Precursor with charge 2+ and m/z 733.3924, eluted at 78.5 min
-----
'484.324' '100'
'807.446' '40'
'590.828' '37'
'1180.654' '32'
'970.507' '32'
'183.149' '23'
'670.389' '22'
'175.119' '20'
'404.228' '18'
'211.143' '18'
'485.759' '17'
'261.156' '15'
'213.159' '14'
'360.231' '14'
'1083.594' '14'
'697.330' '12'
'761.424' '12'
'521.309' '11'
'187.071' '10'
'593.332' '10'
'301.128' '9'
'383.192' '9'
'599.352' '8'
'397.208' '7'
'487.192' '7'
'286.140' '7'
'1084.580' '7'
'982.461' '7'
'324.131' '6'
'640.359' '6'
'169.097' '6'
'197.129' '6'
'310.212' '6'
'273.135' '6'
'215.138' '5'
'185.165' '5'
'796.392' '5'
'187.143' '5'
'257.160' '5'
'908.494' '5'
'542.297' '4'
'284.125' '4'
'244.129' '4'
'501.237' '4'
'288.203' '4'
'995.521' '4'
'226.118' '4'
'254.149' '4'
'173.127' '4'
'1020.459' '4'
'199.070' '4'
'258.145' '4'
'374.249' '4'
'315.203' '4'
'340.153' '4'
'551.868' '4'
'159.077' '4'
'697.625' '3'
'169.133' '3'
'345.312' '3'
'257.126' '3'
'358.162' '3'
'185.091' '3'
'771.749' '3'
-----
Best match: ADVPIYHADPIVR
How sure: 99%
Mods: none
Molecular formula: C67H104N18O19
Calculated mass: 1464.7725 Da
Error: -1.5 ppm
Taxon: Cupriavidus metallidurans
Neutral mass: 1464.770 Da
Termini: one end was not made by the enzyme
Peak assignments:
-----
'484.324' '100' [y4]
'807.446' '40' [y7]
'590.828' '37' [y10²⁺]
'1180.654' '32' [y10]
'970.507' '32' [y8]
'183.149' '23' [internal PI-CO]
'670.389' '22' [y6]
'175.119' '20' [y1]
'404.228' '18' [y7²⁺]
'211.143' '18' [internal PI]
'485.759' '17' [y8²⁺]
'261.156' '15' [?]
'213.159' '14' [internal IV]
'360.231' '14' [?]
'1083.594' '14' [y9]
'697.330' '12' [internal PIYHAD]
'761.424' '12' [?]
'521.309' '11' [?]
'187.071' '10' [b2]
'593.332' '10' [?]
'301.128' '9' [internal YH]
'383.192' '9' [b4]
'599.352' '8' [y5]
'397.208' '7' [internal ADPI]
'487.192' '7' [internal YHAD]
'286.140' '7' [b3]
'1084.580' '7' [?]
'982.461' '7' [b9]
'324.131' '6' [internal HAD]
'640.359' '6' [y11²⁺]
'169.097' '6' [?]
'197.129' '6' [internal VP]
'310.212' '6' [internal VPI]
'273.135' '6' [internal YH-CO]
'215.138' '5' [?]
'185.165' '5' [internal IV-CO]
'796.392' '5' [b7]
'187.143' '5' [?]
'257.160' '5' [y2-NH3]
'908.494' '5' [?]
'542.297' '4' [y9²⁺]
'284.125' '4' [internal ADP]
'244.129' '4' [?]
'501.237' '4' [?]
'288.203' '4' [?]
'995.521' '4' [?]
'226.118' '4' [?]
'254.149' '4' [?]
'173.127' '4' [?]
'1020.459' '4' [?]
'199.070' '4' [?]
'258.145' '4' [a3]
'374.249' '4' [?]
'315.203' '4' [?]
'340.153' '4' [?]
'551.868' '4' [?]
'159.077' '4' [a2]
'697.625' '3' [?]
'169.133' '3' [internal VP-CO]
'345.312' '3' [?]
'257.126' '3' [?]
'358.162' '3' [?]
'185.091' '3' [?]
'771.749' '3' [?]
-----

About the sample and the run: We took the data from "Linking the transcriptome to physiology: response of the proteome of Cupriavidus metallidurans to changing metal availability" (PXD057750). The biological source of the sample is Cupriavidus metallidurans CH34. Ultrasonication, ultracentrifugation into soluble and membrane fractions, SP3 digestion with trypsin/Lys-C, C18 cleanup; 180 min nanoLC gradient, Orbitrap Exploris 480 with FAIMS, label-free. Sample details: medium: Tris-buffered mineral salt medium with sodium gluconate. Peptides were produced with trypsin as the protease. Instrument = Orbitrap Exploris 480; fragmentation = HCD.